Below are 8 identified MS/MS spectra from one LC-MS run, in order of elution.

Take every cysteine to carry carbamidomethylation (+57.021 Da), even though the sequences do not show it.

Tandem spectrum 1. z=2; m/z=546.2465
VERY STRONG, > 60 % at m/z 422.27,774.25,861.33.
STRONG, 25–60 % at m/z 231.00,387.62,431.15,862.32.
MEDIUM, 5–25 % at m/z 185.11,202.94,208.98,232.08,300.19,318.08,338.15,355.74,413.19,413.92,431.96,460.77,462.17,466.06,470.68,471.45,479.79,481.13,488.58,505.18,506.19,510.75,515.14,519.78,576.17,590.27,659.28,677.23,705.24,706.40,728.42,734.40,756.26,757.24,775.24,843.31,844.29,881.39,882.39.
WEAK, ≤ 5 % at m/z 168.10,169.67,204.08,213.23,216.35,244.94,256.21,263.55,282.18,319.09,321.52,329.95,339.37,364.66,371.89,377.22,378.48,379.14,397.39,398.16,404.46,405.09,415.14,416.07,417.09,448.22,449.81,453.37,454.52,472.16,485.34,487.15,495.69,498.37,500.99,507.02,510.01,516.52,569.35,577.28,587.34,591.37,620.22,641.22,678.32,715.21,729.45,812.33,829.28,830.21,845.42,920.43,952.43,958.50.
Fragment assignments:
505.18: y4
576.17: y5 +A
677.23: y6 +T
774.25: y7 +P
387.62: y7²⁺
861.33: y8 +S
431.15: y8²⁺
231.00: b2 +TE
318.08: b3 +S
715.21: b7
829.28: b8 +N
479.79: b9²⁺ +E
756.26: y7-H2O
757.24: y7-NH3
843.31: y8-H2O
844.29: y8-NH3
422.27: y8-H2O²⁺
812.33: b8-NH3
202.94: a2
577.28: y5 M+1
678.32: y6 M+1
775.24: y7 M+1
845.42: y8-NH3 M+1
862.32: y8 M+1
First choice: TESPTAKNED
Confidence in the match: 99%
Modified residues: none
Bonds covered: 8 of 9
Protein's organism: Schizosaccharomyces pombe
Measured neutral mass: 1090.478 Da

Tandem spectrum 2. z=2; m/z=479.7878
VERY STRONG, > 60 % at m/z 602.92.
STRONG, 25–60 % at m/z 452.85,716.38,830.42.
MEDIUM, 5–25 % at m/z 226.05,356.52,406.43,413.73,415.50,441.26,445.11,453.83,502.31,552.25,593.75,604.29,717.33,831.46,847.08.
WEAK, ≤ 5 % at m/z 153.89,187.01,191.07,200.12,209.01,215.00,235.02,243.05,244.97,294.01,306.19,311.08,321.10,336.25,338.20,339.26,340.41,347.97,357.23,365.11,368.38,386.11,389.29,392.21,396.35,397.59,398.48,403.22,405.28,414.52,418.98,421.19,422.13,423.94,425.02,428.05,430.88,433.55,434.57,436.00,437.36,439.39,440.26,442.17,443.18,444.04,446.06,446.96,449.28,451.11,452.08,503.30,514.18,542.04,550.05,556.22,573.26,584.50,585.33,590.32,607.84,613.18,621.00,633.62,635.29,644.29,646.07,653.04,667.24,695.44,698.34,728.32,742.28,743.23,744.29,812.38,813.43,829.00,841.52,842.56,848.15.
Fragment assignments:
403.22: y3 +RVE
502.31: y4 +V
716.38: y6 +LT
830.42: y7 +N
585.33: y5-H2O
813.43: y7-NH3
226.05: b2-NH3
338.20: b3-H2O
339.26: b3-NH3
503.30: y4 M+1
717.33: y6 M+1
831.46: y7 M+1
First choice: KNLTVRVE
Confidence in the match: 99%
Modified residues: none
Bonds covered: 4 of 7
Protein's organism: Schizosaccharomyces pombe
Measured neutral mass: 957.561 Da

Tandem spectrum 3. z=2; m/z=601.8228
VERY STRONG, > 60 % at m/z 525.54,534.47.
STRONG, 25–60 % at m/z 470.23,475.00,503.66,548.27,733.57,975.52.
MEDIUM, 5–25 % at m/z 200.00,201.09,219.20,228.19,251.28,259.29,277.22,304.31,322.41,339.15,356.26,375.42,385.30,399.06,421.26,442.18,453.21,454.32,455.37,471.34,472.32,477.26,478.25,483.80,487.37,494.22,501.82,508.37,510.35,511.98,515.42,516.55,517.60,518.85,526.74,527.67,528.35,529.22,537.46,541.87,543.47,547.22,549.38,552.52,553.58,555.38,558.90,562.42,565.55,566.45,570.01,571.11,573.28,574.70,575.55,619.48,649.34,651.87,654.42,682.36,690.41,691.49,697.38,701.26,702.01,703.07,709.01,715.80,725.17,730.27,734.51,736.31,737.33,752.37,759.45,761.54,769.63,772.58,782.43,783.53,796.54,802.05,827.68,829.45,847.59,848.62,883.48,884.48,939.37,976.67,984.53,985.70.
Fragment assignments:
219.20: y2 +TV
421.26: y4 +TT
975.52: y9
228.19: b2 +NL
356.26: b3 +K
470.23: b4 +N
654.42: b6 +PS
782.43: b7 +Q
883.48: b8 +T
984.53: b9 +T
829.45: y8-H2O
339.15: b3-NH3
453.21: b4-NH3
534.47: b10-H2O²⁺
884.48: b8 M+1
976.67: y9 M+1
985.70: b9 M+1
First choice: NLKNPSQTTTV
Confidence in the match: 99%
Modified residues: none
Bonds covered: 7 of 10
Protein's organism: Schizosaccharomyces pombe
Measured neutral mass: 1201.631 Da

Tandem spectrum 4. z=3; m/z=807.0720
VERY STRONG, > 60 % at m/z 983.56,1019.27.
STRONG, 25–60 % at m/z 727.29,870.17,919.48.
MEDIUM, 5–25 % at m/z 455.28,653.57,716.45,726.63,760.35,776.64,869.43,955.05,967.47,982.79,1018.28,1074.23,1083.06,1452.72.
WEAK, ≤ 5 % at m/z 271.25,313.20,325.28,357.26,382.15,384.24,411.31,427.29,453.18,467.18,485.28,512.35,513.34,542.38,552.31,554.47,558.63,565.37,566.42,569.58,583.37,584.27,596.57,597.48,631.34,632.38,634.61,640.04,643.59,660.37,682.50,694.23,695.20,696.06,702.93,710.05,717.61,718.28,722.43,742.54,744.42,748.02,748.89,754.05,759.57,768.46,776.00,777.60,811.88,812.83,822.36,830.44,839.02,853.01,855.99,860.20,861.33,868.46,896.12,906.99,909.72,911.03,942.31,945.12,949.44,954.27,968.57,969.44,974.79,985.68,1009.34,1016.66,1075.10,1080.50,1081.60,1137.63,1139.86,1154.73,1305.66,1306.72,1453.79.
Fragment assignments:
631.34: y7
759.57: y8 +Q
830.44: y9 +A
1452.72: y14
727.29: y14²⁺
776.64: y15²⁺ +V
811.88: y16²⁺ +A
869.43: y17²⁺ +D
982.79: y20²⁺ +GAV
1018.28: y21²⁺ +A
384.24: b4
455.28: b5 +A
512.35: b6 +G
583.37: b7 +A
682.50: b8 +V
868.46: b10 +DA
967.47: b11 +V
716.45: y22-H2O³⁺ or y22-NH3³⁺
968.57: b11 M+1
1453.79: y14 M+1
First choice: AALQAGAVDAVPSDHWAQGGKGAIE
Confidence in the match: 99%
Modified residues: none
Bonds covered: 11 of 24
Protein's organism: Schizosaccharomyces pombe
Measured neutral mass: 2418.194 Da

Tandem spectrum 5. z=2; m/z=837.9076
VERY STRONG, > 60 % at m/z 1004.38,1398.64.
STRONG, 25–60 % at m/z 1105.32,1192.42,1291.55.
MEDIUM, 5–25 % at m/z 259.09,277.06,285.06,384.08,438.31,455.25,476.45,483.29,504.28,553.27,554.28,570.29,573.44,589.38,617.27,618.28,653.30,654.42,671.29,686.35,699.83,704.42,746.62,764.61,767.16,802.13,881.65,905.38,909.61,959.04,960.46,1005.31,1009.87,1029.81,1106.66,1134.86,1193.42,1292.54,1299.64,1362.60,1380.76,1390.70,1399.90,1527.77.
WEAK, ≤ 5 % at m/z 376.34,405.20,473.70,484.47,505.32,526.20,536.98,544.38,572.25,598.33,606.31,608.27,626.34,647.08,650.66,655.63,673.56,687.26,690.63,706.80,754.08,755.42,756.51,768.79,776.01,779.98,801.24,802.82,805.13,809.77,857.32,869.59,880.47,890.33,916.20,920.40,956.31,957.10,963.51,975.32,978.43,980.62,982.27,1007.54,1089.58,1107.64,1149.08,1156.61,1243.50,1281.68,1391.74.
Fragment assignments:
277.06: y2 +EE
1004.38: y9
1105.32: y10 +T
1192.42: y11 +S
1291.55: y12 +V
1390.70: y13 +V
285.06: b3 +NAV
384.08: b4 +V
483.29: b5 +V
570.29: b6 +S
671.29: b7 +T
1299.64: b13
1398.64: b14 +V
1527.77: b15 +E
259.09: y2-H2O
553.27: b6-NH3
653.30: b7-H2O
455.25: a5
484.47: b5 M+1
1005.31: y9 M+1
1193.42: y11 M+1
1292.54: y12 M+1
1391.74: y13 M+1
First choice: NAVVVSTPSTDDLVEE
Confidence in the match: 99%
Modified residues: none
Bonds covered: 8 of 15
Protein's organism: Schizosaccharomyces pombe
Measured neutral mass: 1673.801 Da

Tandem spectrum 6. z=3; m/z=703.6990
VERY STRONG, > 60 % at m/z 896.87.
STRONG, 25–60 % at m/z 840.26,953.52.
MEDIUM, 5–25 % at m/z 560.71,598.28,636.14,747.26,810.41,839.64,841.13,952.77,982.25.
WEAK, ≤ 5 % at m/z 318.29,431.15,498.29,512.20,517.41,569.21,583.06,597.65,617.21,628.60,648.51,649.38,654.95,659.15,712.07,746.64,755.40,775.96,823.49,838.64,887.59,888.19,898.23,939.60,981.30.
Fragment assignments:
569.21: b10²⁺
597.65: b11²⁺ +G
517.41: b15³⁺
840.26: b16²⁺ +E
896.87: b17²⁺ +L
598.28: b17³⁺
636.14: b18³⁺ +I
560.71: b16³⁺ or b10-NH3²⁺
747.26: b14²⁺ or y15-H2O²⁺
First choice: TDRLLGVHMIGPMAGELIGE
Confidence in the match: 99%
Modified residues: none
Bonds covered: 6 of 19
Protein's organism: Schizosaccharomyces pombe
Measured neutral mass: 2108.075 Da

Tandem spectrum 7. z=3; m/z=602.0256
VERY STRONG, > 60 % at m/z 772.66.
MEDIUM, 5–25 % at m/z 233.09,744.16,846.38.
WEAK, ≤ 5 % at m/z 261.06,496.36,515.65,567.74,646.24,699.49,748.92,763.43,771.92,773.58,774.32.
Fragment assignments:
744.16: y13²⁺
772.66: y14²⁺ +G
846.38: y15²⁺ +F
261.06: b2 +IF
233.09: a2
First choice: IFGPVLAVIKFKTIEE
Confidence in the match: 90%
Modified residues: none
Bonds covered: 3 of 15
Protein's organism: Schizosaccharomyces pombe
Measured neutral mass: 1803.055 Da

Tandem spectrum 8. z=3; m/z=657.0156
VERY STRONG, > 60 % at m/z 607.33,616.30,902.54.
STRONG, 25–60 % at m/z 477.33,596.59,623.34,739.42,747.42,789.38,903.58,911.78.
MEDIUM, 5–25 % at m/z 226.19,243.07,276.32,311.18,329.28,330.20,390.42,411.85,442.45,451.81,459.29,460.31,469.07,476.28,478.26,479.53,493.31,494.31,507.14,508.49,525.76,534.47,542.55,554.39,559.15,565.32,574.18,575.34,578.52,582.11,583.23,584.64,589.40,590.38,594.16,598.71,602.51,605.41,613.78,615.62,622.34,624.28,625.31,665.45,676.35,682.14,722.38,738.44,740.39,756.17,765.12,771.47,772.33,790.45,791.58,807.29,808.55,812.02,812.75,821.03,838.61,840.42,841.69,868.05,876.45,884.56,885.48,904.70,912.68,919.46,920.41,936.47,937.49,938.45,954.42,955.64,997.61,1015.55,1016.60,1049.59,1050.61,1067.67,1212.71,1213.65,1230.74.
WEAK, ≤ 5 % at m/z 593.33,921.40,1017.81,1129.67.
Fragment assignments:
276.32: y2 +KE
390.42: y3 +N
477.33: y4 +S
739.42: y6 +VY
840.42: y7 +T
954.42: y8 +N
1067.67: y9 +I
534.47: y9²⁺
821.03: y14²⁺
329.28: b3 +ISQ
442.45: b4 +L
589.40: b5 +M[Oxidation]
676.35: b6 +S
789.38: b7 +L
902.54: b8 +I
451.81: b8²⁺
1015.55: b9 +I
508.49: b9²⁺
1129.67: b10 +N
565.32: b10²⁺
1230.74: b11 +T
616.30: b11²⁺
665.45: b12²⁺ +V
911.78: b16²⁺
459.29: y4-H2O
460.31: y4-NH3
622.34: y5-H2O
623.34: y5-NH3
722.38: y6-NH3
1049.59: y9-H2O
311.18: b3-H2O
771.47: b7-H2O
997.61: b9-H2O
1212.71: b11-H2O
478.26: y4 M+1
590.38: b5 M+1
624.28: y5-NH3 M+1
740.39: y6 M+1
903.58: b8 M+1
1016.60: b9 M+1
1213.65: b11-H2O M+1
First choice: ISQLM[Oxidation]SLIINTVYSNKE
Confidence in the match: 99%
Modified residues: oxidation on M5
Bonds covered: 14 of 16
Protein's organism: Schizosaccharomyces pombe
Measured neutral mass: 1968.025 Da

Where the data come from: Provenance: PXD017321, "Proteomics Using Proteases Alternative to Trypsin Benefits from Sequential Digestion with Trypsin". The biological source of the sample is Schizosaccharomyces pombe OY26. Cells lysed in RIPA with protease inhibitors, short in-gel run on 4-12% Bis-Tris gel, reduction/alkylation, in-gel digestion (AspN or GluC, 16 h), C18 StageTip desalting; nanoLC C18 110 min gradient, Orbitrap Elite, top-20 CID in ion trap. Conditions of this sample: strain: oy26; material: whole cell lysate; extract: in-gel digest with GluC. Enzymatic digestion was performed using Glu-C. Spectra from LTQ Orbitrap Elite, fragmentation method CID. The fragment scans are low resolution (about ±0.5 m/z).